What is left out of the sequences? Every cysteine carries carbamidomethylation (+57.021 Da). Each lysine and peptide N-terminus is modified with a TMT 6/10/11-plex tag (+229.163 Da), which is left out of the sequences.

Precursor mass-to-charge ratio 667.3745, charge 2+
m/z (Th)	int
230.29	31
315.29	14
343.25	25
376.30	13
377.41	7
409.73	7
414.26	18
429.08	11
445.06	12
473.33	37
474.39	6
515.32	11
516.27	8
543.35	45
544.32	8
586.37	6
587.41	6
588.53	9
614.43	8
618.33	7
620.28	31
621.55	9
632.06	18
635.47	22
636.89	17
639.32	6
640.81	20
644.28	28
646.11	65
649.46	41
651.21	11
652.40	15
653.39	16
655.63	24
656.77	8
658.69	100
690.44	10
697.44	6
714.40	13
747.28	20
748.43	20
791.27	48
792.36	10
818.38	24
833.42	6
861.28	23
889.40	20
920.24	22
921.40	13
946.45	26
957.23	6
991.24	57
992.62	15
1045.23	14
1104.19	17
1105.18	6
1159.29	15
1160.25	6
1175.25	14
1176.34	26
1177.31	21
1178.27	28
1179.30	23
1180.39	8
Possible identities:
#1 LAEFGAAGVNR, probability 0.99
PTMs: only the fixed ones
Elemental formula: C56[13C]4H97N16[15N]O17
Calculated monoisotopic mass: 1332.7353 Da
Matched intensity: 42%
From protein: Radical S-adenosyl methionine domain-containing protein 1, mitochondrial (RSAD1, Q9HA92)
Location: 142-152
Residues whose order the peaks leave open: V9-R11
Peak labels:
y4	445.06
y6	587.41
y7	644.28
y8	791.27
y9	920.24
y10	991.24
b1	343.25
b2	414.26
b3	543.35
b4	690.44
b5	747.28
b6	818.38
b7	889.40
b8	946.45
a1	315.29
a3	515.32
precursor-H2O^2	658.69
b3 M+1	544.32
y8 M+1	792.36
y9 M+1	921.40

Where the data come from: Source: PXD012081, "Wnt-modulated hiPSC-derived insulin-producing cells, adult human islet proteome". Material from Homo sapiens was analysed. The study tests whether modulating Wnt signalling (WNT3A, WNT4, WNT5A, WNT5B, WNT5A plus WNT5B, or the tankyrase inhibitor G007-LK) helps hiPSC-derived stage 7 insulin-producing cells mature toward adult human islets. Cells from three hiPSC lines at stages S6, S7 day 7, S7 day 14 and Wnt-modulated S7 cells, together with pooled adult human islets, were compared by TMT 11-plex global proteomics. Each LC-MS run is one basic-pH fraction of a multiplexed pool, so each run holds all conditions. The sample: run type: fraction series; material: hiPSC-derived pancreatic endocrine cells and adult pancreatic islets (mixed in TMT pool); extract: basic pH reversed-phase peptide fraction. The proteins underwent trypsin digestion. Data were collected with CID fragmentation on Orbitrap Fusion. The fragment scans are low resolution (about ±0.5 m/z).